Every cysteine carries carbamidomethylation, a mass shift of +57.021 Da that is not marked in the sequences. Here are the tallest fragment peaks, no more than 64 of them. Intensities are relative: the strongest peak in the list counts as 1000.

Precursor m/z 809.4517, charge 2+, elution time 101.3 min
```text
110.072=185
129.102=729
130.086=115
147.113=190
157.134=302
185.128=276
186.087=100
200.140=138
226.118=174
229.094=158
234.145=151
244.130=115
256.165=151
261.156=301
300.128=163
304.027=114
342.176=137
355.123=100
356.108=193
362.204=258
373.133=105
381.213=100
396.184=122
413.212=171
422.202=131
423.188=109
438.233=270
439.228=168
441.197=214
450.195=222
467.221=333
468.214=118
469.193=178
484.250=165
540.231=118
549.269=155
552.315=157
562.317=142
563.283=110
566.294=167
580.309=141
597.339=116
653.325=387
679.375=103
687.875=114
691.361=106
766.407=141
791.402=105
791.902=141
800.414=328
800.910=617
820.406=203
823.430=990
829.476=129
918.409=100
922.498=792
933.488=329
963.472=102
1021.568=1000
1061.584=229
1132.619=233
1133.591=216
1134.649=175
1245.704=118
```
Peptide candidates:
* ALANNIVVGLSQGFSK	high, 99%
Mods: none
Formula: C72H120N20O22
Monoisotopic mass: 1616.8886 Da
Intensity explained: 54%
Species: Helicobacter cinaedi
Precursor neutral mass: 1616.889 Da
Residues the ladder does not order: A1-L2
Peaks accounted for: 129.102 is y1-H2O | 130.086 is y1-NH3 | 147.113 is y1 | 157.134 is a2 | 185.128 is b2 | 186.087 is int(AN) | 229.094 is int(NN) | 234.145 is y2 | 256.165 is b3 | 300.128 is int(ANN) | 342.176 is int(NNI) | 381.213 is y3 | 413.212 is int(LANN) | 438.233 is y4 | 467.221 is b5-NH3 | 484.250 is b5 | 549.269 is y5-NH3 | 566.294 is y5 | 580.309 is b6-NH3 | 597.339 is b6 | 653.325 is y6 | 679.375 is b7-NH3 | 766.407 is y7 | 823.430 is y8 | 922.498 is y9 | 1021.568 is y10 | 1134.649 is y11

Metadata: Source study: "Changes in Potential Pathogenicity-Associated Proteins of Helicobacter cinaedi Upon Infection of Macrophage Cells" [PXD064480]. Sample source (organism): Helicobacter cinaedi CCUG 18818 = ATCC BAA-847. Sample details: strain: ATCC BAA-847. Digestion protease: trypsin. Run on Q Exactive HF.